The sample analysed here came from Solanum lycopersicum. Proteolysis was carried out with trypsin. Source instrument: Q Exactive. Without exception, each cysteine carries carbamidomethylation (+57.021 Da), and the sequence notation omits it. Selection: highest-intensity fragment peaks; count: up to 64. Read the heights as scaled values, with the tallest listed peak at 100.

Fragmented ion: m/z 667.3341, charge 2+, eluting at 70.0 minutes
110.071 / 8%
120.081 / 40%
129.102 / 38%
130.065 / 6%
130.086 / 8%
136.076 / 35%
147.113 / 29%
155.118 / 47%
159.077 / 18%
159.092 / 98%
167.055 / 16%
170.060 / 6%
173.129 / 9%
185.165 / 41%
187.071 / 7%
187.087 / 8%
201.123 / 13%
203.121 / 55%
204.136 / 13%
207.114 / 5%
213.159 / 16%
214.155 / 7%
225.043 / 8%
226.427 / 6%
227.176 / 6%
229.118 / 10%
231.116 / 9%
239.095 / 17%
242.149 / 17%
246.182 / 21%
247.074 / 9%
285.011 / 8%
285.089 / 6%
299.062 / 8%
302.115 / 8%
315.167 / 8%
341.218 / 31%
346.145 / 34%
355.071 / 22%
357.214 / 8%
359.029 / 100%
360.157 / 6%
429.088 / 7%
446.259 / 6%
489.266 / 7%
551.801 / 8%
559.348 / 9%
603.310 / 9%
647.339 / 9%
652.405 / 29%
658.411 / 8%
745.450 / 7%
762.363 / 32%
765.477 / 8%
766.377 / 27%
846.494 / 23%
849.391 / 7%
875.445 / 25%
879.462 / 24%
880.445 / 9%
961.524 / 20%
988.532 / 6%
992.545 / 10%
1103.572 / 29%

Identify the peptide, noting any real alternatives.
{"DAWDTSVALEVK": "confident, 99%"}

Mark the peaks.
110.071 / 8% [unassigned]
120.081 / 40% [unassigned]
129.102 / 38% [y1-18]
130.065 / 6% [unassigned]
130.086 / 8% [y1-17]
136.076 / 35% [unassigned]
147.113 / 29% [y1]
155.118 / 47% [unassigned]
159.077 / 18% [a2]
159.092 / 98% [W immonium]
167.055 / 16% [unassigned]
170.060 / 6% [unassigned]
173.129 / 9% [unassigned]
185.165 / 41% [unassigned]
187.071 / 7% [b2]
187.087 / 8% [unassigned]
201.123 / 13% [unassigned]
203.121 / 55% [unassigned]
204.136 / 13% [unassigned]
207.114 / 5% [unassigned]
213.159 / 16% [unassigned]
214.155 / 7% [unassigned]
225.043 / 8% [unassigned]
226.427 / 6% [unassigned]
227.176 / 6% [unassigned]
229.118 / 10% [unassigned]
231.116 / 9% [unassigned]
239.095 / 17% [unassigned]
242.149 / 17% [unassigned]
246.182 / 21% [y2]
247.074 / 9% [unassigned]
285.011 / 8% [unassigned]
285.089 / 6% [unassigned]
299.062 / 8% [unassigned]
302.115 / 8% [unassigned]
315.167 / 8% [unassigned]
341.218 / 31% [unassigned]
346.145 / 34% [unassigned]
355.071 / 22% [unassigned]
357.214 / 8% [y3-18]
359.029 / 100% [unassigned]
360.157 / 6% [unassigned]
429.088 / 7% [unassigned]
446.259 / 6% [unassigned]
489.266 / 7% [unassigned]
551.801 / 8% [unassigned]
559.348 / 9% [y5]
603.310 / 9% [unassigned]
647.339 / 9% [unassigned]
652.405 / 29% [unassigned]
658.411 / 8% [y6]
745.450 / 7% [y7]
762.363 / 32% [unassigned]
765.477 / 8% [unassigned]
766.377 / 27% [unassigned]
846.494 / 23% [y8]
849.391 / 7% [unassigned]
875.445 / 25% [unassigned]
879.462 / 24% [unassigned]
880.445 / 9% [unassigned]
961.524 / 20% [y9]
988.532 / 6% [unassigned]
992.545 / 10% [unassigned]
1103.572 / 29% [unassigned]

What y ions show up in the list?
y1, y2, y5, y6, y7, y8 and y9.

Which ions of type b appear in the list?
b2.